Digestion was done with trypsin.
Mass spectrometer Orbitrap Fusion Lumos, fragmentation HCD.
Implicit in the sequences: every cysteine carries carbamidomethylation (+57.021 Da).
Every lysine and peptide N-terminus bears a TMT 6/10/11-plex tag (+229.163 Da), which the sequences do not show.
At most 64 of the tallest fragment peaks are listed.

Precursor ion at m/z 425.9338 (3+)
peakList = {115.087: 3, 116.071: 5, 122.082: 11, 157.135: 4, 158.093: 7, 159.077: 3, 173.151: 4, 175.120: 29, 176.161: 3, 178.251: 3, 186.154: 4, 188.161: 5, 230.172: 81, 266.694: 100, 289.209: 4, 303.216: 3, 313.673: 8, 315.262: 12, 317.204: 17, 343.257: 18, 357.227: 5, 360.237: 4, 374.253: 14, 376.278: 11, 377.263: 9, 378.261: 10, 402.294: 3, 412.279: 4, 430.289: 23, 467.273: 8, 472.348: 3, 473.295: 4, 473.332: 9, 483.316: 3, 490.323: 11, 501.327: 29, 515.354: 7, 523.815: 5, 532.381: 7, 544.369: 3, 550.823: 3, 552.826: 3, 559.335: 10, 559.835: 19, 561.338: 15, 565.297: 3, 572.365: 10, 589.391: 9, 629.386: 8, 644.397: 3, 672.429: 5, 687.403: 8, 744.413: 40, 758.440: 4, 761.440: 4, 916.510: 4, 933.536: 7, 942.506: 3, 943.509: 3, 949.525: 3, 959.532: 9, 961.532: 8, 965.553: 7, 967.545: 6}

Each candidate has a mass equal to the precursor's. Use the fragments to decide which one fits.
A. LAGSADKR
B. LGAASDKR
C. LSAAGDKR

It is C, LSAAGDKR.

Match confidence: almost certain
Peak annotations:
mz,ion
158.09,y1-NH3
159.08,int SA
175.12,y1
230.17,whole tag
266.69,y2 2+
315.26,a1
343.26,b1
402.29,a2
412.28,b2-H2O
430.29,b2
467.27,y7 2+
473.30,int DK
473.33,a3
483.32,b3-H2O
501.33,b3
515.35,y2-NH3
532.38,y2
544.37,a4
572.37,b4
629.39,b5
687.40,y4-NH3
744.41,b6
758.44,y5-NH3
916.51,y7-NH3
933.54,y7